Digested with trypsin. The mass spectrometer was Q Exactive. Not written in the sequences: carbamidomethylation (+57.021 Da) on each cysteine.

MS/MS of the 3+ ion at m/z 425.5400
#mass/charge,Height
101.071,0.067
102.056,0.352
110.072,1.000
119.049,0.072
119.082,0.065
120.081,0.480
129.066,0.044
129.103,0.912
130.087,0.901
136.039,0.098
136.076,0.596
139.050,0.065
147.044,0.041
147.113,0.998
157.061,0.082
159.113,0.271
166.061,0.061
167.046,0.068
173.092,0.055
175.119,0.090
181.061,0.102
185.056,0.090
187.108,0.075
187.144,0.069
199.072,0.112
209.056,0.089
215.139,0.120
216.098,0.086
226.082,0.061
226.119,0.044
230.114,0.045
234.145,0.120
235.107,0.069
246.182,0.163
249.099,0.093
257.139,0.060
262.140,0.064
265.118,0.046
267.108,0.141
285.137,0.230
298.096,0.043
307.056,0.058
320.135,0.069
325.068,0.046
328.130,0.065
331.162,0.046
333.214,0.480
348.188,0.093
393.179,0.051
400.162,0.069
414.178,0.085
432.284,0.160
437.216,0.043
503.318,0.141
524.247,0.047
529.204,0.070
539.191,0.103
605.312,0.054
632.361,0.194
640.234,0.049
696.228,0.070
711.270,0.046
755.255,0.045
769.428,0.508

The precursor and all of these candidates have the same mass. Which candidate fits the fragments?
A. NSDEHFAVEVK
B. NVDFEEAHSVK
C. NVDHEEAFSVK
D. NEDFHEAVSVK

D
Match counts for b and y ions: 2 for A, 3 for B, 3 for C and 7 for D.

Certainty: 99%
Labelled peaks: 147.113 y1, 246.182 y2, 333.214 y3, 432.284 y4, 503.318 y5, 632.361 y6, 769.428 y7, 129.103 y1-H2O, 130.087 y1-NH3, 226.082 b2-H2O, 755.255 b6-NH3, 216.098 a2, 159.113 internal-VS-CO, 187.108 internal-VS, 249.099 internal-HE-H2O, 257.139 internal-FH-CO, 267.108 internal-HE, 285.137 internal-FH, 400.162 internal-DFH, 414.178 internal-FHE, 437.216 internal-HEAV, 529.204 internal-EDFH, 102.056 imm E, 110.072 imm H, 120.081 imm F